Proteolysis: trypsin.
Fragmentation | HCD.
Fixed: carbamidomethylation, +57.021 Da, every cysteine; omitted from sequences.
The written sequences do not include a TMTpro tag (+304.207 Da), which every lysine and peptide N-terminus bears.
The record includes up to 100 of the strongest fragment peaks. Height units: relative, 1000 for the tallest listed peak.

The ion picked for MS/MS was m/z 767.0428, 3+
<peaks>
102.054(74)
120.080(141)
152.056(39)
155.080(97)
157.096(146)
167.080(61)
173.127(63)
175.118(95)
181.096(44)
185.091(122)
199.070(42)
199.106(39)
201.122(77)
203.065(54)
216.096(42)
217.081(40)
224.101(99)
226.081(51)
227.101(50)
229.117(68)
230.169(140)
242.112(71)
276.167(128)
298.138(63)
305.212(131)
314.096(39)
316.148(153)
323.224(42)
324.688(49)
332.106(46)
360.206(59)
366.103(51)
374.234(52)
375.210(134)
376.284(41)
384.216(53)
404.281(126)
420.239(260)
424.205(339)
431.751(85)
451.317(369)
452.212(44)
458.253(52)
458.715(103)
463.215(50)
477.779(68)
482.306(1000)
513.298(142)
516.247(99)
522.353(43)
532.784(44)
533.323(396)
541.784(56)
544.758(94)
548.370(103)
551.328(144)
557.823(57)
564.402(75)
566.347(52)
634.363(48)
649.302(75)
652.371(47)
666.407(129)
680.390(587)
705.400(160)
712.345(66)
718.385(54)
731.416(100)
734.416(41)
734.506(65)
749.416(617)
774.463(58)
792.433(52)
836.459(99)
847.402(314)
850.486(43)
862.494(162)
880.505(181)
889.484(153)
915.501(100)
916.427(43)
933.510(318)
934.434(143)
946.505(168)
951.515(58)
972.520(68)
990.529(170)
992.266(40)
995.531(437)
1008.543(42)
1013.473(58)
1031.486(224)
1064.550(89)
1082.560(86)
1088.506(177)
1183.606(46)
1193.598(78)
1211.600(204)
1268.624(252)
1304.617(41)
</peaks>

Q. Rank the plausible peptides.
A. DLFSLDSEGPSPTS[+79.9663]PPLR (99%)

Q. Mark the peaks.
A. 102.054 -> Imm-E, 120.080 -> Imm-F, 155.080 -> internal GP, 157.096 -> internal PS-CO, 167.080 -> internal PS-H2O, 173.127 -> internal SL-CO, 175.118 -> y1, 181.096 -> internal PT-H2O, 185.091 -> internal PS, 199.070 -> internal SE-H2O, 199.106 -> internal PT, 201.122 -> internal SL, 203.065 -> internal DS, 217.081 -> internal SE, 224.101 -> internal GPS-H2O, 229.117 -> internal LD, 242.112 -> internal GPS, 276.167 -> y5-H3PO4(2+), 305.212 -> tag ion, 314.096 -> internal DSE-H2O, 316.148 -> y5-H2O(2+), 332.106 -> internal DSE, 366.103 -> internal PTS[+79.9663], 420.239 -> b1, 424.205 -> y7(2+), 458.715 -> y8-H2O(2+), 463.215 -> internal FSLD, 482.306 -> y4, 516.247 -> y9(2+), 533.323 -> b2, 544.758 -> y10(2+), 551.328 -> y5-H3PO4, 649.302 -> y5, 652.371 -> y6-H3PO4, 680.390 -> b3, 749.416 -> b4-H2O, 836.459 -> y8-H3PO4, 847.402 -> y7, 862.494 -> b5-H2O, 880.505 -> b5, 916.427 -> y8-H2O, 933.510 -> y9-H3PO4, 934.434 -> y8, 990.529 -> y10-H3PO4, 995.531 -> b6, 1013.473 -> y9-H2O, 1031.486 -> y9, 1064.550 -> b7-H2O, 1082.560 -> b7, 1088.506 -> y10, 1183.606 -> a8, 1193.598 -> b8-H2O, 1211.600 -> b8, 1268.624 -> b9

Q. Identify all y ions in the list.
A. y1, y4, y5, y7, y8, y9 and y10.

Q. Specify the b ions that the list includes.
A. b1, b2, b3, b5, b6, b7, b8 and b9.

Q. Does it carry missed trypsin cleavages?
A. There are none.

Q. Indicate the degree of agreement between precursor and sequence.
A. Using the theoretical m/z of 767.0441, one obtains an error of -1.7 ppm.